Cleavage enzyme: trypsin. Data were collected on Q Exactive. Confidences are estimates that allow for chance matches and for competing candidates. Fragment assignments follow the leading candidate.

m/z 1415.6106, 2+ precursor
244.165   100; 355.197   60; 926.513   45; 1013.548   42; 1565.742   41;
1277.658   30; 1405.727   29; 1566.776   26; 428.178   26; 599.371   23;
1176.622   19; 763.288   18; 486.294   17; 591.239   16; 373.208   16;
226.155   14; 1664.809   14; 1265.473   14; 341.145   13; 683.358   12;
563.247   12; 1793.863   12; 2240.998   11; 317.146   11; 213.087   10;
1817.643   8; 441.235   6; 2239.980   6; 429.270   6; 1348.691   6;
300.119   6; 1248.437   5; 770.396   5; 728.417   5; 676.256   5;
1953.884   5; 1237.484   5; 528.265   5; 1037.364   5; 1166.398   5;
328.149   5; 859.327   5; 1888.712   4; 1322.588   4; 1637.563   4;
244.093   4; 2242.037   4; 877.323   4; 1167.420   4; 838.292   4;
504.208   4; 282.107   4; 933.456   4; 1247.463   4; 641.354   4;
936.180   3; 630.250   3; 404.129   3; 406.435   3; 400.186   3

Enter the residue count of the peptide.
Its length is 25 residues.

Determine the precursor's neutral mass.
2829.207 Da, obtained as 2 × (m/z − 1.00728).

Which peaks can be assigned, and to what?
{"244.165": "y2", "355.197": "y3-18", "926.513": "y8", "1013.548": "y9", "1565.742": "y14", "1277.658": "y11", "1405.727": "y13", "428.178": "b4", "599.371": "y5", "1176.622": "y10", "763.288": "b7", "486.294": "y4", "591.239": "b5", "373.208": "y3", "226.155": "y2-18", "1664.809": "y15", "1265.473": "b11", "341.145": "int. PDQ", "683.358": "int. PTELIE", "563.247": "a5", "1793.863": "y16", "2240.998": "y20+i", "213.087": "int. PD", "1817.643": "b16", "441.235": "int. PTEL", "2239.980": "y20", "1348.691": "y12", "300.119": "b3", "1248.437": "b11-17", "728.417": "y6", "676.256": "int. PDQYGD", "1953.884": "y17", "1237.484": "a11", "1037.364": "b9", "1166.398": "b10", "328.149": "int. PTE", "859.327": "b8-18", "1637.563": "b15-17", "244.093": "int. DQ", "877.323": "b8", "504.208": "int. PDQY", "282.107": "b3-18", "1247.463": "b11-18", "630.250": "b6-18"}

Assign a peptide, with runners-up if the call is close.
SPDQYGDNC(cam)EVC(cam)GATYSPTELIEPK
Estimated confidence: high